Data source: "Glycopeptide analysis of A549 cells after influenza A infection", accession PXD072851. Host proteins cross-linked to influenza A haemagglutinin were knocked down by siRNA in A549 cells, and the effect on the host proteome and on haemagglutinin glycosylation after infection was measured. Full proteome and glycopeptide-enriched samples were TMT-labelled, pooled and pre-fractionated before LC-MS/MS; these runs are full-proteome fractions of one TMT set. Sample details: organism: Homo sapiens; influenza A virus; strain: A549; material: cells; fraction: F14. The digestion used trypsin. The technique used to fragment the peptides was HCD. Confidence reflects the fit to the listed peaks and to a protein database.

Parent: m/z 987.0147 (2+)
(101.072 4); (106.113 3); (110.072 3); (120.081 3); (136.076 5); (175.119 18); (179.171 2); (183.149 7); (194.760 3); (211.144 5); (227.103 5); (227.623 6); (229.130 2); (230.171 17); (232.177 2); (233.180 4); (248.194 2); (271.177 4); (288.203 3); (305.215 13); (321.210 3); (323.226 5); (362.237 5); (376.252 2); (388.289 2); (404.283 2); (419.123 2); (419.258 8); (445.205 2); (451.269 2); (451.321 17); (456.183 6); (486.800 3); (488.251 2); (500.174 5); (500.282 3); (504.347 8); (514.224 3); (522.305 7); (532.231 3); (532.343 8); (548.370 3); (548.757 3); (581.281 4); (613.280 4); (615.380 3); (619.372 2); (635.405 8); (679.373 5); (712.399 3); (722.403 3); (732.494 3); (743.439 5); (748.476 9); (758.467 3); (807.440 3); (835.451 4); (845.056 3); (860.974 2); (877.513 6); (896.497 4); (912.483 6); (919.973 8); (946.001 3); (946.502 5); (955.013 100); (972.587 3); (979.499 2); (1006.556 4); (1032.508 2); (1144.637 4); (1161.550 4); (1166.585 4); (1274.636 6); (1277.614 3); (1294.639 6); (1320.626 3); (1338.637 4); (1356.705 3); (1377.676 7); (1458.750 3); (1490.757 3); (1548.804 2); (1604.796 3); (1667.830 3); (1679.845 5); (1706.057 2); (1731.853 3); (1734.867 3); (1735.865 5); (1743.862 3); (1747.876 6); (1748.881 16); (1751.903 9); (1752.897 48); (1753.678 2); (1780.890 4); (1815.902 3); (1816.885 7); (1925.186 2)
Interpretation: [TMTpro]-GGLM[Oxidation]QC[Carbamidomethyl]EELIAYLR [0.99]
Formula: C79[13C]7H142N20[15N]2O26S2 | Monoisotopic mass: 1972.0083 Da | Precursor mass error: +3.3 ppm | Backbone bonds with an ion: 13 of 13 | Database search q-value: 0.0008 | Protein match: Integrin alpha-V (ITGAV, P06756) | Residues the ladder does not order: none
Marked peaks: 955.01: p-CH4SO++, 175.12: y1, 305.22: whole tag, 748.48: y6, 504.35: a3, 419.26: b2, 532.34: b3, 1377.68: y11-CH4SO, 522.31: y4, 1294.64: y10, 877.51: y7, 1274.64: b9-CH4SO, 362.24: b1, 679.37: b4, 136.08: imm Y, 743.44: b5-CH4SO, 1161.55: b8-CH4SO, 1166.59: y9, 271.18: y2-NH3, 1338.64: b9, 1006.56: y8, 1780.89: b13-H2O, 101.07: imm Q, 1458.75: b11-CH4SO, 615.38: b4-CH4SO, 807.44: b5, 288.20: y2, 1667.83: b12-H2O, 1320.63: b9-H2O, 1277.61: y10-NH3, 419.12: internal C[Carbamidomethyl]EE, 1032.51: b7-CH4SO, 451.27: y3